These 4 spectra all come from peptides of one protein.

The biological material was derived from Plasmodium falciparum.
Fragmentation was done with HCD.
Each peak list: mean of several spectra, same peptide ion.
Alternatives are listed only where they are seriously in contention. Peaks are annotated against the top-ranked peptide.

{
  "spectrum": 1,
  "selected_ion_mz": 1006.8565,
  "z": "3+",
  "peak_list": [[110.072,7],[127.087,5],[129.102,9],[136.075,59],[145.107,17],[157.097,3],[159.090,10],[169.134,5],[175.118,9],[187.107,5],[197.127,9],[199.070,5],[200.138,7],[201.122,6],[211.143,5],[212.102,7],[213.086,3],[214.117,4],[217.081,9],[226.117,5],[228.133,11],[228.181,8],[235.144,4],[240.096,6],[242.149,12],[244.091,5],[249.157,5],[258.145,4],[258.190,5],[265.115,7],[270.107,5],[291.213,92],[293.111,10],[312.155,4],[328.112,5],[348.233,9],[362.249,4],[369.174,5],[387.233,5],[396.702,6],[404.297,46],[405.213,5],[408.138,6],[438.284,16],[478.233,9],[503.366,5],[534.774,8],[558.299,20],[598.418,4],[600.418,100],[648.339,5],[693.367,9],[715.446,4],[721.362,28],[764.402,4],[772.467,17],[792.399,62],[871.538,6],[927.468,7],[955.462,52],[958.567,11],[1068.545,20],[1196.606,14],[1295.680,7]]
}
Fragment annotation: 600.418 -> y4, 291.213 -> y1, 792.399 -> b6, 136.075 -> imm(Y), 955.462 -> b7, 404.297 -> y2, 721.362 -> b5, 1068.545 -> b8, 558.299 -> b4, 772.467 -> y6, 145.107 -> whole tag, 1196.606 -> b9, 242.149 -> int IQ, 958.567 -> y8, 228.133 -> int QV, 293.111 -> int YE, 693.367 -> a5, 129.102 -> int VG-CO, 197.127 -> int PV, 217.081 -> int DT, 927.468 -> a7, 1295.680 -> b10, 200.138 -> int QV-CO, 265.115 -> int YE-CO, 408.138 -> int YED, 871.538 -> y7, 201.122 -> int LS, 258.190 -> b1, 169.134 -> int PV-CO, 387.233 -> b2, 187.107 -> int SV, 405.213 -> int YIQ, 199.070 -> int DT-H2O, 503.366 -> y3, 270.107 -> int GDP, 369.174 -> int VGDP, 764.402 -> a6, 715.446 -> y5, 312.155 -> int DPV, 258.145 -> int SGL, 157.097 -> int VG, 213.086 -> int DP
Best hit: [+144.1021]-LEGNYAYIQVYEDTSGLSVGDPVIK[+144.1021]
Probability correct: 99%

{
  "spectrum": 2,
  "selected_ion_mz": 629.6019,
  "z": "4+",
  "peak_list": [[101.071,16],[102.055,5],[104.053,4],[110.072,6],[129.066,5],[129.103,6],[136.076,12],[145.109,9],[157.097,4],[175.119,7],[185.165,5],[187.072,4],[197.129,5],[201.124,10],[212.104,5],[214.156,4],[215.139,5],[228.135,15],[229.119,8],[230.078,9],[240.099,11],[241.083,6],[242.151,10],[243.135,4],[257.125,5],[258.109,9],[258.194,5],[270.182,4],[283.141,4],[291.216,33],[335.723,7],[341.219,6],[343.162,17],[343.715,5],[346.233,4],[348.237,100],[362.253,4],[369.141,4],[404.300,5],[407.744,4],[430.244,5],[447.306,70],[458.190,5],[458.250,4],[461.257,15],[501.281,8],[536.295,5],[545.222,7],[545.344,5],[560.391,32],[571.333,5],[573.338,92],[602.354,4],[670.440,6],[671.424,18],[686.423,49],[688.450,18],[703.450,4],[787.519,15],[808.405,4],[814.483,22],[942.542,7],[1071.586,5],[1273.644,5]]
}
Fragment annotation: 348.237 -> y2, 573.338 -> b4, 447.306 -> y3, 686.423 -> b5, 291.216 -> y1, 560.391 -> y4, 814.483 -> b6, 688.450 -> y5, 671.424 -> y5-NH3, 343.162 -> int DLN, 101.071 -> imm(Q), 787.519 -> y6, 228.135 -> int LN, 240.099 -> int QE-H2O, 201.124 -> int DI-CO, 242.151 -> int LQ, 258.109 -> int QE, 145.109 -> whole tag, 230.078 -> int ND, 229.119 -> int DI, 942.542 -> b7, 129.103 -> int VG-CO, 341.219 -> int IVQ, 545.344 -> a4, 102.055 -> imm(E), 257.125 -> int QQ, 258.194 -> b1, 458.190 -> int DLND, 1071.586 -> b8, 1273.644 -> b10, 214.156 -> int LQ-CO, 270.182 -> int LVG, 157.097 -> int VG
Best hit: [+144.1021]-ISDILQQESDLNDIVQLVGK[+144.1021]
Probability correct: 99%

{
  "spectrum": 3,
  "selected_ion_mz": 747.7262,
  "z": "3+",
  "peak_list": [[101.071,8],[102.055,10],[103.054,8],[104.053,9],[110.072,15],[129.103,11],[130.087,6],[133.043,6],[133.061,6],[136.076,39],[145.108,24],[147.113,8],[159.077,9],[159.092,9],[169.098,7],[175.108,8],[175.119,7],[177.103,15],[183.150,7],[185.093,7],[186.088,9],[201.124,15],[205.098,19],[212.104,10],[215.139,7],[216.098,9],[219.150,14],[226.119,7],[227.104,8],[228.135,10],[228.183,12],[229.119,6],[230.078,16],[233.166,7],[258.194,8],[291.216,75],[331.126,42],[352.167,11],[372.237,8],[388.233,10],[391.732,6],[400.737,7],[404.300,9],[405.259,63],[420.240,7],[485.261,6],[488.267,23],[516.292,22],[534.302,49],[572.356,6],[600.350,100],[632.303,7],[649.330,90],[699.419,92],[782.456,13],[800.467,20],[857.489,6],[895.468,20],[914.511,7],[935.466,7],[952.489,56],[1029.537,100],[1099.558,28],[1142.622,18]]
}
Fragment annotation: 1029.537 -> b9, 600.350 -> b4, 699.419 -> b5, 649.330 -> y4, 291.216 -> y1, 405.259 -> y2, 952.489 -> y7, 534.302 -> y3, 331.126 -> int TGGD, 1099.558 -> y8, 145.108 -> whole tag, 516.292 -> y3-H2O, 895.468 -> y6, 800.467 -> b6, 205.098 -> int FG, 1142.622 -> b10, 230.078 -> int ND, 201.124 -> int VT, 177.103 -> int FG-CO, 782.456 -> b6-H2O, 352.167 -> int FGF, 102.055 -> imm(E), 388.233 -> y2-NH3, 216.098 -> int TGG, 159.077 -> int TG, 258.194 -> b1, 372.237 -> b2, 632.303 -> y4-NH3, 914.511 -> b8, 935.466 -> y16²⁺, 857.489 -> b7, 572.356 -> a4, 229.119 -> int DI
Best hit: [+144.1021]-LNDIVTGGDIFGFVDENK[+144.1021]
Probability correct: 99%

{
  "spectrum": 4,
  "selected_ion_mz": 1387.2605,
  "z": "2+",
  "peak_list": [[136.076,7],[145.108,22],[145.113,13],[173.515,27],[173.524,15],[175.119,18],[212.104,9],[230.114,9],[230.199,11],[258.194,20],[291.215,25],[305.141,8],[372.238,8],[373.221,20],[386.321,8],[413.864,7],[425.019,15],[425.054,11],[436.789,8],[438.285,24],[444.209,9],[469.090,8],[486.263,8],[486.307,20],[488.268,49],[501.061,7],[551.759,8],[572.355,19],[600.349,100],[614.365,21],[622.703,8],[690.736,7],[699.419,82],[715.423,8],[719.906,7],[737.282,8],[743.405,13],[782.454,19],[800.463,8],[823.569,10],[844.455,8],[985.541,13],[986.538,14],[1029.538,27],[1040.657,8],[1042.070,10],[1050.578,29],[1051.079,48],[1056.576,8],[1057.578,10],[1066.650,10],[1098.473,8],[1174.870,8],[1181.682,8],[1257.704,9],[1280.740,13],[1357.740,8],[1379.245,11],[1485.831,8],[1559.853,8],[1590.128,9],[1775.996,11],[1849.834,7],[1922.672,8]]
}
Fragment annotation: 600.349 -> b4, 699.419 -> b5, 1029.538 -> b9, 291.215 -> y1, 438.285 -> y2, 145.108 -> whole tag, 258.194 -> b1, 782.454 -> b6-H2O, 572.355 -> a4, 1280.740 -> y8, 230.199 -> a1, 1066.650 -> y6, 823.569 -> y4, 800.463 -> b6, 1181.682 -> y7, 372.238 -> b2
Best hit: [+144.1021]-LNDIVTGGDIFGFVDENK[+144.1021]LFK[+144.1021]
Probability correct: 99%

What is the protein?
V-type proton ATPase catalytic subunit A (vapA, Q76NM6).

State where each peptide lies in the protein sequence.
LEGNYAYIQVYEDTSGLSVGDPVIK (50-74), LNDIVTGGDIFGFVDENK (136-153), LNDIVTGGDIFGFVDENKLFK (136-156), ISDILQQESDLNDIVQLVGK (473-492).

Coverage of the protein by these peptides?
Covered: 66 of 611 residues = 11%.